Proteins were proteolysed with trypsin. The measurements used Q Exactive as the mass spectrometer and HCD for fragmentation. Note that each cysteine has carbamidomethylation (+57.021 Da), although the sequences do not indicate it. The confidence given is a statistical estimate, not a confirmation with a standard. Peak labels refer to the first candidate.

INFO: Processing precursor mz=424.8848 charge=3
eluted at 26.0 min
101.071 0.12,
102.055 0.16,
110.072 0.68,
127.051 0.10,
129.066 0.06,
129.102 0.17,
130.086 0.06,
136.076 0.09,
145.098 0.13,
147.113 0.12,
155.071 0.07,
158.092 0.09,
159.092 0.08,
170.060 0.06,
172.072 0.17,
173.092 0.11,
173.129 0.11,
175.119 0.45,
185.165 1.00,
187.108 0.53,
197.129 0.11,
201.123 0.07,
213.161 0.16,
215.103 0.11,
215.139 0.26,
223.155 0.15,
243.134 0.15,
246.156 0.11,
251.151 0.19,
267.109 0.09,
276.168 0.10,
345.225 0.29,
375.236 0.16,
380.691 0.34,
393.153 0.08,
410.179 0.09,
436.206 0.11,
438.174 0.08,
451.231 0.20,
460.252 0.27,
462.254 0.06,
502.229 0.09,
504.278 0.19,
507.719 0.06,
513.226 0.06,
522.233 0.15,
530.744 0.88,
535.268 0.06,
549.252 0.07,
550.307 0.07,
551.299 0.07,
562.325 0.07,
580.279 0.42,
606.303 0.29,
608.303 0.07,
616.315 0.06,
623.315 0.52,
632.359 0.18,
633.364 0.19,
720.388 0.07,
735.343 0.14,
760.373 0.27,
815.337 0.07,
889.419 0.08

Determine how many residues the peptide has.
11 amino acid residues.

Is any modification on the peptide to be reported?
Nope.

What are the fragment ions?
175.12 y1 +R
246.16 y2 +A
345.23 y3 +V
460.25 y4 +D
623.32 y5 +Y
760.37 y6 +H
380.69 y6^2+
889.42 y7 +E
502.23 y8^2+ +N
530.74 y9^2+ +G
580.28 y10^2+ +V
213.16 b2 +IV
158.09 y1-NH3
436.21 y7-H2O^2+
522.23 y9-NH3^2+
185.17 a2
172.07 int. GN
187.11 int. DV-CO
215.10 int. DV
267.11 int. EH
438.17 int. GNEH
102.06 imm. E
110.07 imm. H
136.08 imm. Y

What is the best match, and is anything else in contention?
IVGNEHYDVAR
Est. probability: 0.99
Next best: n/a

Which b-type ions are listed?
b2.